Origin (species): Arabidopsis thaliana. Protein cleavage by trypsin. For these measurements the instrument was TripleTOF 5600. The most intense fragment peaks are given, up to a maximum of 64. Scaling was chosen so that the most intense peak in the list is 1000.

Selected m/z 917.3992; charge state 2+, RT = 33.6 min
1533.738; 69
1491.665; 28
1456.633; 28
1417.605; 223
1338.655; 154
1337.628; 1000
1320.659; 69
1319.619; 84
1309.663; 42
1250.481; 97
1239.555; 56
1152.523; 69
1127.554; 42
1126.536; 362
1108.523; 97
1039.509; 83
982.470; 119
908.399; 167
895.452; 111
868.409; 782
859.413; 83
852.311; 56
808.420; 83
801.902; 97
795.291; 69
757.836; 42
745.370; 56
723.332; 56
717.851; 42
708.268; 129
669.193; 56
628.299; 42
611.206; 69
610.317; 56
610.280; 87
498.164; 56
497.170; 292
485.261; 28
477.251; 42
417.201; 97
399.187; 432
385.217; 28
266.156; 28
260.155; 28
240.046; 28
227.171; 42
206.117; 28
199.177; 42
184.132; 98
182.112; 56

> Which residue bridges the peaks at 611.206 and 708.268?
The separation is 97.062, consistent with proline (P) at residue mass 97.053.

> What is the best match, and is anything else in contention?
LIEEVSHSSGSPNPVS[Phospho]D
Estimated probability: 99%

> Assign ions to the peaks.
m/z 1337.628: b13
m/z 868.409: precursor-H3PO4^2
m/z 399.187: y4-H3PO4
m/z 1126.536: b11
m/z 497.170: y4
m/z 908.399: precursor-H2O^2
m/z 708.268: y6
m/z 982.470: b9
m/z 895.452: b8
m/z 801.902: b16-H3PO4^2
m/z 1108.523: b11-H2O
m/z 1250.481: y12
m/z 610.280: y6-H3PO4
m/z 1319.619: b13-H2O
m/z 808.420: b7
m/z 1039.509: b10
m/z 611.206: y5
m/z 795.291: y7
m/z 1533.738: b15
m/z 852.311: y8
m/z 199.177: a2
m/z 227.171: b2
m/z 717.851: b14^2
m/z 485.261: b4

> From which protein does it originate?
Probable inactive receptor kinase At3g02880 (At3g02880, Q9M8T0), residues 611 to 627 (not unique: other genes encoding it, 1).

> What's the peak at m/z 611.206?
m/z 611.206 is assigned as y5, that is, the last 5 residues (NPVSD), charge 1+.

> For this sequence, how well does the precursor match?
We calculate m/z 917.3988, so the error is +0.5 ppm.

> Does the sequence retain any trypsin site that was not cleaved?
No, none.